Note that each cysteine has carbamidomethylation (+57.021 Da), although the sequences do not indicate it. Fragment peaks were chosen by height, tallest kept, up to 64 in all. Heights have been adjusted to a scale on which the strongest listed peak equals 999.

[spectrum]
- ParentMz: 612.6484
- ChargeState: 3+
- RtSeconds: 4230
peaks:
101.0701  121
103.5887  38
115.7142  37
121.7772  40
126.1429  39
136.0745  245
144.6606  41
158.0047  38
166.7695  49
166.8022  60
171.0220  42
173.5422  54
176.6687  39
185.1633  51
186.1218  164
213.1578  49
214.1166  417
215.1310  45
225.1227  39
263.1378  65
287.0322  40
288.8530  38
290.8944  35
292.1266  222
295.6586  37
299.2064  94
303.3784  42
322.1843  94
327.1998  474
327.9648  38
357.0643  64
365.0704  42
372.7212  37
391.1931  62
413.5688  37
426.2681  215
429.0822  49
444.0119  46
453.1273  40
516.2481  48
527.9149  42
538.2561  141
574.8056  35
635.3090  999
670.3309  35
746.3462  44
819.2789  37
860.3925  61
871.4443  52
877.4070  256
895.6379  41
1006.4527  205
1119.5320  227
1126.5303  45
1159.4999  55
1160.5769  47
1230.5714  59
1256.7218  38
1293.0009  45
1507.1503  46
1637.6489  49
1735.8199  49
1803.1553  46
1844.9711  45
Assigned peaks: [(322.1843, "y2"), (538.2561, "y4"), (635.3090, "y5"), (877.4070, "y7"), (1006.4527, "y8"), (1119.5320, "y9"), (214.1166, "b2"), (327.1998, "b3"), (426.2681, "b4"), (746.3462, "y6-NH3"), (1230.5714, "y10-NH3"), (186.1218, "a2"), (299.2064, "a3"), (185.1633, "int(IV-CO)"), (213.1578, "int(IV)"), (263.1378, "int(VY)"), (292.1266, "int(YQ)"), (391.1931, "int(VYQ)"), (101.0701, "Imm-Q"), (136.0745, "Imm-Y")]
Shortlist:
* (carb)-GLIVYQLENQPSEFR | high
Modifications: carbamylation on the N-terminus; Molecular formula: C82H126N22O26; Calculated monoisotopic mass: 1834.9214 Da; Precursor error: +1.1 ppm; Bonds covered: 9 of 14; Species: Homo sapiens; Stretches of unproven order: G1-L2, Y5-Q6, N9-Q10, S12-E13, F14-R15

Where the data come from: Derived from Homo sapiens. The sample: clinical group: histologically normal; time: adult; material: CD4+ T cells; extract: basic reversed-phase peptide fractionation; method: basic reversed-phase fractionation, LTQ Orbitrap Velos; fraction: 24. Digestion protease: trypsin. The fragmentation method was HCD.